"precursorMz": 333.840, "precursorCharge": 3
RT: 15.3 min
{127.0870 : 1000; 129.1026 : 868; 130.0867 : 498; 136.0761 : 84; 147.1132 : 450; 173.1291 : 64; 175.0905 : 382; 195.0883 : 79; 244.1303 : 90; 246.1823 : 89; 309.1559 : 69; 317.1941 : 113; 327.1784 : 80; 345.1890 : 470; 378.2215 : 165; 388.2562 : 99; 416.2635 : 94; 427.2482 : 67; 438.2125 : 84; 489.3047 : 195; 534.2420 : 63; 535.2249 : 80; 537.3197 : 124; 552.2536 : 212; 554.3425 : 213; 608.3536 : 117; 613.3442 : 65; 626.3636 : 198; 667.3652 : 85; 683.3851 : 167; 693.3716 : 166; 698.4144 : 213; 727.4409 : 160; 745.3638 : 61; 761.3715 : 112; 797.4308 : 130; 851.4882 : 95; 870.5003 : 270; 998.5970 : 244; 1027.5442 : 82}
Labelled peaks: y1 +K (147.1132), y2 +V (246.1823), y4 +AA (388.2562), y5 +T (489.3047), y6 +H (626.3636), y7 +G (683.3851), y8 +N (797.4308), y1-H2O (129.1026), y1-NH3 (130.0867), y6-H2O (608.3536), a2 (175.0905), internal-TAA (244.1303)
Top candidate: AMNGHTAAVK [confident, 99%]
Monoisotopic mass: 998.4967 Da
Bonds covered: 7 of 9
From protein: Ankyrin repeat domain-containing protein 17 (ANKRD17, O75179)
Protein positions: 1226-1235
Protein's organism: Homo sapiens
Measured neutral mass: 998.498 Da

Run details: The sample was obtained from Homo sapiens. Experimental condition: material: lung tumor tissue; clinical group: non-small cell lung carcinoma; extract: MHC class I immunoprecipitation (W6/32), eluted peptides. Enzyme: none (no digestion step). Spectra from orbitrap.